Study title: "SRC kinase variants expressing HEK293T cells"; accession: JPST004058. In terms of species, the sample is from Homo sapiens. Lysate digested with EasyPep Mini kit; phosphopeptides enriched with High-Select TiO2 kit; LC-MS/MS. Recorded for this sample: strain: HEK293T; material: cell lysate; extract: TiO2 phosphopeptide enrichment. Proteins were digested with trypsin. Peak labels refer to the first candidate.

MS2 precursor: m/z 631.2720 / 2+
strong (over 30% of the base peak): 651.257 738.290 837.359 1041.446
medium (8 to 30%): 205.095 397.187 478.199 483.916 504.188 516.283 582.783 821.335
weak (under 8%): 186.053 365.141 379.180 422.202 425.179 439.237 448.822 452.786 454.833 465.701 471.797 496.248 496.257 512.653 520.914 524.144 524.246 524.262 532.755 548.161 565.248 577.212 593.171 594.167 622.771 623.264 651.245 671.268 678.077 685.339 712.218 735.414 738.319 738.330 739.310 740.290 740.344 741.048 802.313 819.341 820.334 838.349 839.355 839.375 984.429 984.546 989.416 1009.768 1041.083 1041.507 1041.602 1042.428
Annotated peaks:
ion	m/z
y3	504.19
y4	651.26
y5	738.29
y6	837.36
y7	984.43
y8	1041.45
b4	425.18
y6-H2O	819.34
y6-NH3	820.33
b7-H2O	740.34
a4	397.19
internal-VSFY(+79.97)	577.21
Interpretation: GYGFVSFY(+79.97)NK
Certainty: 99%
Formula: C58H77N12O18P
Calculated monoisotopic mass: 1260.5216 Da
Precursor mass error: +6.2 ppm
Source protein: Nucleolysin TIAR (TIAL1, Q01085)
Position in protein: 139-148
Observed mass: 1260.529 Da